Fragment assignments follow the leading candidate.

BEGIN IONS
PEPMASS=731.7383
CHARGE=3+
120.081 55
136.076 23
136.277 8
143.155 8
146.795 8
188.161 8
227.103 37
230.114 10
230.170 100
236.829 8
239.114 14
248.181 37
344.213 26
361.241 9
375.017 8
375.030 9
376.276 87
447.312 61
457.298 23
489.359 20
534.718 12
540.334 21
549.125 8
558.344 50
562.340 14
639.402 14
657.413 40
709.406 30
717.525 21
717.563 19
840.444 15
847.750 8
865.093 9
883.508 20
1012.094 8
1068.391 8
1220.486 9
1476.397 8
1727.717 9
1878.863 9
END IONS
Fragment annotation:
376.276	y1
447.312	y2
562.340	y3
709.406	y4
840.444	y5
344.213	b1
457.298	b2
558.344	b3
657.413	b4
883.508	b6
540.334	b3-H2O
639.402	b4-H2O
227.103	PE internal
230.114	TQ internal
120.081	imm F
230.170	intact tag
Proposed sequence: [TMT6plex]-NLTVPELTQQMFDAK[TMT6plex] (75%)
Observed mass: 2192.193 Da

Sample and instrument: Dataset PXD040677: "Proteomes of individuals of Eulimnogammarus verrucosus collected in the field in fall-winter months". The sample: organism: Eulimnogammarus verrucosus; material: whole body; setting: lake littoral, field collected. Proteolysis: trypsin. Note that the instrument was Q Exactive HF. Fragment peaks have been charge-reduced to 1+ wherever their charge could be determined.